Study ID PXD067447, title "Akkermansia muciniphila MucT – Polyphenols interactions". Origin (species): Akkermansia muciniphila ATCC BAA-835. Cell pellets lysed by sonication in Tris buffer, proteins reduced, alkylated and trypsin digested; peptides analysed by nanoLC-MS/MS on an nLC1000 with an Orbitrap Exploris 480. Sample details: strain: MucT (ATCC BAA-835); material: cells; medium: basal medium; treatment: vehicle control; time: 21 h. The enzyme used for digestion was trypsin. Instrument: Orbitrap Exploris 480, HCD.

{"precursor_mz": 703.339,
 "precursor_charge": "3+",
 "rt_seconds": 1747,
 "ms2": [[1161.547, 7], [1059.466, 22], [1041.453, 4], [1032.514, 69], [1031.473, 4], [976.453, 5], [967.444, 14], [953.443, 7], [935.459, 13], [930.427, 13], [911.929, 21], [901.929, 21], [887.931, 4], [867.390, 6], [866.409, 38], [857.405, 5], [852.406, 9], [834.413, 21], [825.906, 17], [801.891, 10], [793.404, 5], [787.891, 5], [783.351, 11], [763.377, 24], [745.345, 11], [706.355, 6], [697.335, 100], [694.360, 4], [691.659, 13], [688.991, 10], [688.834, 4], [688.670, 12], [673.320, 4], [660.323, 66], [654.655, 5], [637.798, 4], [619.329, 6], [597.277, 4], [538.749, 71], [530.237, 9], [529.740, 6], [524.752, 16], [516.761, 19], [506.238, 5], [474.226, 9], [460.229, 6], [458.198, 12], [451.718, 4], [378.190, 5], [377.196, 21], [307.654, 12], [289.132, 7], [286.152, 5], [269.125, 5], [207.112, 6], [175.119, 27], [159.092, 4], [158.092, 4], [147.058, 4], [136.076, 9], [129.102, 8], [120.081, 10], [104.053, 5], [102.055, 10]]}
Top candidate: ERGDRWFEPTAGSLEAMR (very strong, 99%)
PTMs: none; Molecular formula: C90H138N28O29S; Theoretical neutral mass: 2106.9905 Da; Intensity explained: 83%; Precursor neutral mass: 2106.995 Da; Stretches of unproven order: G3-D4, W6-F7
Assigned peaks: a1 at 102.055, Imm-M at 104.053, Imm-F at 120.081, y1-NH3 at 158.092, Imm-W at 159.092, y1 at 175.119, b2-NH3 at 269.125, b2 at 286.152, y2-NH3 at 289.132, b5 2+ at 307.654, y3 at 377.196, b4 at 458.198, b7 2+ at 474.226, y4 at 506.238, y10 2+ at 516.761, b8-H2O 2+ at 529.740, b8-NH3 2+ at 530.237, b8 2+ at 538.749, b5-NH3 at 597.277, y5 at 619.329, b10 2+ at 637.798, y17 3+ at 660.323, b11 2+ at 673.320, precursor-H2O 3+ at 697.335, y6 at 706.355, b13 2+ at 745.345, y7 at 763.377, b6-NH3 at 783.351, b14 2+ at 801.891, y14 2+ at 825.906, y8 at 834.413, b15-H2O 2+ at 857.405, b15 2+ at 866.409, b16 2+ at 901.929, y16 2+ at 911.929, b7-NH3 at 930.427, y9 at 935.459, b17 2+ at 967.444, y10 at 1032.514, b8-NH3 at 1059.466, y11 at 1161.547